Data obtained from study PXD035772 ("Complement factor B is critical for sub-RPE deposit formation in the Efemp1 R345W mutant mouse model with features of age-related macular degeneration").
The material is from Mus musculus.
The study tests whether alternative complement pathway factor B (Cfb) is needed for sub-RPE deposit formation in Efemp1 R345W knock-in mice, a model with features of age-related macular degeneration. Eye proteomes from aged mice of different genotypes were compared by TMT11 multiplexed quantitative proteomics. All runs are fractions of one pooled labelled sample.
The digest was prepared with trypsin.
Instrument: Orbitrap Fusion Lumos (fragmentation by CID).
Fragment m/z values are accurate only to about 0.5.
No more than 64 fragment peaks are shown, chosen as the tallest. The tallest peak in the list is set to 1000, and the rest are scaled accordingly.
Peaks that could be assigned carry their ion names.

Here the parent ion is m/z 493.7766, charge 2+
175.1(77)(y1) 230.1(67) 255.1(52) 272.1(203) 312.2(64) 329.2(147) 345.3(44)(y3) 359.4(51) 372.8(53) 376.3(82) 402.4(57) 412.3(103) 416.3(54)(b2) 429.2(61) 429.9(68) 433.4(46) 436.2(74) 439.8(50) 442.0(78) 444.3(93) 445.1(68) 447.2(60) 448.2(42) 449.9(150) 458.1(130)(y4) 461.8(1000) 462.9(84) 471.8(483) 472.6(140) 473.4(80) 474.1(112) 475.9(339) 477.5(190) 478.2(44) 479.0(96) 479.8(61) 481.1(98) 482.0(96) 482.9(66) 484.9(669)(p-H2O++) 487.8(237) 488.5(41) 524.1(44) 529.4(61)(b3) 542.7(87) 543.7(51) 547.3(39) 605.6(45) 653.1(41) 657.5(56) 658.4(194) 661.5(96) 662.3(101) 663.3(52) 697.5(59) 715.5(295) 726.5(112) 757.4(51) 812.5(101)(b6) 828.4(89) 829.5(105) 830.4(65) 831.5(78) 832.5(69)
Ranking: {"[+229.1629]-EGP[+15.9949]P[+15.9949]GLR": 0.40}